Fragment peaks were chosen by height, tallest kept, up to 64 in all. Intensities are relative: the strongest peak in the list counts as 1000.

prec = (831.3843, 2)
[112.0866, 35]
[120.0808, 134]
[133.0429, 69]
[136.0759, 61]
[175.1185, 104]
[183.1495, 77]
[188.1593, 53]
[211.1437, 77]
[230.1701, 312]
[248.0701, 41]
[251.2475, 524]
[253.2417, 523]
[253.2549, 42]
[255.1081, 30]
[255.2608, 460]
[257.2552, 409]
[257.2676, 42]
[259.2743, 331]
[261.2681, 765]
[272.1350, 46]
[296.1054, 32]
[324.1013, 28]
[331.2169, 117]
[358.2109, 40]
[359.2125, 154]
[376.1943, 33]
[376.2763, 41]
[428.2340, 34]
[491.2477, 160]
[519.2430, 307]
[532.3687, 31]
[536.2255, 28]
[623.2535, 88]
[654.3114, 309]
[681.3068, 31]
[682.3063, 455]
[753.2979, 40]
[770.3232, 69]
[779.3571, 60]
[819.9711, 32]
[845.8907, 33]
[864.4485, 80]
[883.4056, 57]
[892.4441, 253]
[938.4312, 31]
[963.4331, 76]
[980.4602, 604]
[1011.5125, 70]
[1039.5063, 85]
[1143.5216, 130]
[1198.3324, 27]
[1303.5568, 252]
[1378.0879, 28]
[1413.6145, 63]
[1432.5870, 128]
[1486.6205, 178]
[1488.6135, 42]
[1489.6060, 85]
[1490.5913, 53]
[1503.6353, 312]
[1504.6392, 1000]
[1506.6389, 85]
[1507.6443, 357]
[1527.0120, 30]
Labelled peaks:
175.1185  y1+
376.1943  y3+
536.2255  y4+
623.2535  y5+
770.3232  y6+
883.4056  y7+
980.4602  y8+
1143.5216  y9+
1303.5568  y10+
359.2125  b1+
519.2430  b2+
682.3063  b3+
779.3571  b4+
892.4441  b5+
1039.5063  b6+
272.1350  y2-NH3+
753.2979  y6-NH3+
963.4331  y8-NH3+
331.2169  a1+
491.2477  a2+
654.3114  a3+
864.4485  a5+
1011.5125  a6+
358.2109  int PLF
112.0866  immonium R-NH3
120.0808  immonium F
133.0429  immonium C(cam)
136.0759  immonium Y
230.1701  cleaved tag
Best candidate: (tmt)-EC(cam)YPLFSC(cam)SNR
Confidence: 99%
Also possible: none
Formula: C68[13C]4H109N18[15N]O22S2
Error: -0.0 ppm
Matched intensity: 41%
Cleavages seen: 9 of 10
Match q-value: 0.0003
Source protein: DUF19 domain-containing protein (MGAL_10B086064, A0A8B6DBC4)
Observed mass: 1660.754 Da
Order taken from the database: S9-N10

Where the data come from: The sample was sourced from Mytilus galloprovincialis. Sample conditions: run type: fraction series; material: gills; mixed conditions: control, solvent control (acetone) and TDCPP 10 µg/L at 7 and 28 days; extract: high pH reversed-phase peptide fraction; fraction: fraction 4. Enzymatic digestion was performed using trypsin. The spectra were recorded on LTQ Orbitrap Elite.